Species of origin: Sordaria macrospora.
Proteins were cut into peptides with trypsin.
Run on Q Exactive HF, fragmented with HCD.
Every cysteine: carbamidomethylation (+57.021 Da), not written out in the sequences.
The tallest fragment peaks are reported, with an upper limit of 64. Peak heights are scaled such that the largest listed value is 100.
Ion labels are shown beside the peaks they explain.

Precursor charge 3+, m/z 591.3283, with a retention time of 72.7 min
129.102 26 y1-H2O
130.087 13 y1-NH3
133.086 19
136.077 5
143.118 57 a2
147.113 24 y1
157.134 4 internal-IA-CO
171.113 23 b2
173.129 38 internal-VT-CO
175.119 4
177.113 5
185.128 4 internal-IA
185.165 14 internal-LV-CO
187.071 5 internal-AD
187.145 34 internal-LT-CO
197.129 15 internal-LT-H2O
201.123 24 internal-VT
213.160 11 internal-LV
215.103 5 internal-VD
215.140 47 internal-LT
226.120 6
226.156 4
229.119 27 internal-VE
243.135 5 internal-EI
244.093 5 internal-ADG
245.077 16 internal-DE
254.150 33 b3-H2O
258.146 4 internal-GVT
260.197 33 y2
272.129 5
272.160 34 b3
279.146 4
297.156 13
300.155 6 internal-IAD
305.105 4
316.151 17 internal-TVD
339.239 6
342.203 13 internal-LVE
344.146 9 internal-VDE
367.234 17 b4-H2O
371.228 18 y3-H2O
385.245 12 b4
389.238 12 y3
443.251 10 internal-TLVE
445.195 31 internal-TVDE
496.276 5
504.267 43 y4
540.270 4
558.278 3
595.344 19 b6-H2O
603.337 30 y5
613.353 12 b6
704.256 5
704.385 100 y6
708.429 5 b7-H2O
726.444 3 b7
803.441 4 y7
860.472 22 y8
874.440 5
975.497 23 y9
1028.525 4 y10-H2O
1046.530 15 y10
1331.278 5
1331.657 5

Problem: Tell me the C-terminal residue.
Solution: It is lysine (K).

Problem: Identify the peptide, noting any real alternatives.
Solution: GLTLVEIADGVTVDEIK (99%)

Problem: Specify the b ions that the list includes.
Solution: b2, b3, b4, b6 and b7.